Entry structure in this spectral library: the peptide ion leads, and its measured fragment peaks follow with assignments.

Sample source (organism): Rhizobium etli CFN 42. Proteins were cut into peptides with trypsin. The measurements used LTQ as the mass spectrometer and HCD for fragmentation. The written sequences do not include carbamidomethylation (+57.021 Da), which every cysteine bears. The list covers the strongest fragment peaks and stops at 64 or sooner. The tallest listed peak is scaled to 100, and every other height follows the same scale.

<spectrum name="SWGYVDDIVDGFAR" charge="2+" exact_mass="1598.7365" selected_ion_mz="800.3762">
<x>1326.635 1269.612 1189.671 1162.553 1106.550 1098.677 1092.617 1089.673 1084.680 1076.674 1038.564 1037.553 1007.480 1007.135 1006.614 1005.586 992.637 983.533 958.623 949.612 935.617 914.097 908.533 892.453 870.575 842.067 828.072 811.481 806.547 793.056 777.426 728.499 719.986 705.989 698.394 670.453 664.345 641.374 606.425 565.274 503.297 466.209 454.769 450.246 360.198 331.141 274.119 258.156 246.124 221.092 214.082 200.103 193.097 187.087 178.263 175.120 159.092 157.097 136.076 132.081 130.065 129.111 120.081 110.071</x>
<i>42 10 24 5 40 21 6 5 21 6 6 4 40 30 25 48 12 4 4 7 14 5 23 14 5 7 10 5 12 5 15 36 15 7 11 9 11 7 4 9 56 9 4 30 5 23 27 4 32 3 9 4 6 13 100 15 5 6 11 7 7 54 9 5</i>
<assignment>"y12+" "y11+" "" "" "y10+" "" "" "" "" "" "" "" "y9+" "" "" "" "" "" "" "" "" "" "" "y8+" "" "" "" "" "" "" "y7+" "" "" "" "" "" "y6+" "" "" "y5+" "" "" "" "y4+" "" "b3+" "b2+" "" "a2+" "" "" "" "" "" "" "y1+" "W immonium" "" "Y immonium" "" "" "" "F immonium" ""</assignment>
</spectrum>
Confidence: confident

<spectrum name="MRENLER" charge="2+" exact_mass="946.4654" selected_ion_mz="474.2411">
<x>809.467 799.408 791.375 790.391 775.420 774.356 773.363 764.306 763.318 757.393 745.369 705.300 677.367 677.287 660.333 646.364 645.316 644.320 642.320 627.294 621.339 616.324 606.249 531.290 531.237 517.312 514.264 465.728 465.236 457.214 456.725 453.230 444.718 434.218 417.246 417.192 408.721 404.227 400.207 389.199 378.705 369.226 308.666 304.162 288.150 287.135 271.123 269.125 262.151 178.269 178.259 175.119 174.070 159.077 158.093 157.134 145.098 136.076 129.111 129.103 116.071 115.087 112.087 110.072</x>
<i>4 25 19 4 6 17 69 4 7 8 30 7 4 4 53 5 14 26 9 4 8 15 7 18 16 4 3 37 8 10 5 4 4 4 6 5 7 4 13 3 4 4 7 6 9 6 25 9 12 9 10 100 6 4 18 7 5 6 16 6 6 7 7 7</i>
<assignment>"" "y6-NH3+" "" "" "" "" "b6+" "" "" "" "a6+" "" "" "" "y5+" "" "" "b5+" "y5-H2O+" "b5-NH3+" "" "a5+" "" "y4+" "b4+" "" "y4-NH3+" "parent-NH3++" "parent-H2O++" "" "" "" "" "" "y3+" "b3+" "y6++" "" "y6-NH3++" "a3+" "" "" "" "y2+" "b2+" "y2-NH3+" "b2-NH3+" "" "" "" "" "y1+" "" "" "y1-NH3+" "" "" "" "" "" "" "" "R-NH3 immonium" ""</assignment>
</spectrum>
Confidence: confident

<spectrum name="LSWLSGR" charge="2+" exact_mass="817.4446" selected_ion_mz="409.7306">
<x>715.353 705.369 687.359 647.389 618.337 605.346 603.373 603.348 602.371 601.312 600.325 548.320 487.308 487.264 435.237 432.257 415.229 414.246 402.248 392.250 387.203 369.193 335.147 319.173 309.672 302.147 301.159 300.171 288.204 274.119 272.176 271.028 256.108 255.148 246.124 235.120 232.141 229.002 215.114 213.160 201.124 187.145 187.108 187.087 185.165 183.113 178.262 175.119 173.129 171.113 170.060 159.092 158.093 155.118 143.118 136.076 132.081 130.066 129.111 125.108 120.081 115.087 112.087 110.072</x>
<i>8 97 11 7 100 7 3 3 3 5 2 13 4 3 7 93 5 3 2 2 4 10 3 60 2 10 33 5 2 15 15 4 4 7 11 2 8 3 4 2 20 6 6 6 8 2 24 30 34 4 12 61 7 6 10 4 5 5 11 4 8 2 3 7</i>
<assignment>"" "y6+" "y6-H2O+" "" "y5+" "" "" "" "" "y5-NH3+" "y5-H2O+" "" "" "" "" "y4+" "y4-NH3+" "y4-H2O+" "" "" "b3+" "b3-H2O+" "" "y3+" "y5++" "y3-NH3+" "y3-H2O+" "int(WL)" "" "int(SW)" "int(WL-CO)" "" "int(SW-H2O)" "" "int(SW-CO)" "" "y2+" "" "y2-NH3+" "" "b2+" "" "" "" "" "b2-H2O+" "" "y1+" "a2+" "" "" "W immonium" "y1-NH3+" "" "" "" "" "" "" "" "" "" "R-NH3 immonium" ""</assignment>
</spectrum>
Confidence: confident

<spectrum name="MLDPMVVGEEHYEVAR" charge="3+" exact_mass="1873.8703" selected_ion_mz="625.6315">
<x>1418.683 1287.635 1188.566 1089.498 1065.508 1032.476 1002.537 988.543 903.434 889.453 875.459 834.449 821.437 815.881 804.424 776.370 774.392 758.368 735.380 722.368 721.362 717.388 709.841 664.340 644.322 637.332 594.787 588.348 571.373 561.316 551.258 545.253 542.265 505.914 500.336 474.267 445.230 443.195 436.231 427.236 401.267 388.689 379.210 361.220 360.160 345.225 344.128 328.169 318.186 246.157 245.132 245.077 229.101 217.137 213.087 201.106 185.093 178.263 175.120 172.116 157.134 153.103 136.076 129.111</x>
<i>6 19 66 76 8 9 6 6 12 31 34 16 5 14 24 25 14 52 13 12 9 7 18 6 31 16 35 10 4 27 10 18 5 14 4 9 23 18 5 6 16 17 5 4 22 6 26 26 4 5 22 4 27 100 6 15 5 55 11 23 8 6 7 16</i>
<assignment>"y12+" "y11+" "y10+" "y9+" "" "y8+" "" "" "y7+" "" "" "" "" "y14++" "" "" "y6+" "y13++" "" "" "" "" "y12++" "" "y11++" "y5+" "y10++" "" "" "" "" "y9++" "" "y13+++" "" "y4+" "" "int(DPMV)" "" "int(PMVV)" "" "" "" "" "b3+" "y3+" "int(DPM)" "int(PMV)" "" "y2+" "b2+" "" "int(PM)" "a2+" "int(DP)" "int(PM-CO)" "int(DP-CO)" "" "y1+" "" "" "" "Y immonium" ""</assignment>
</spectrum>
Confidence: confident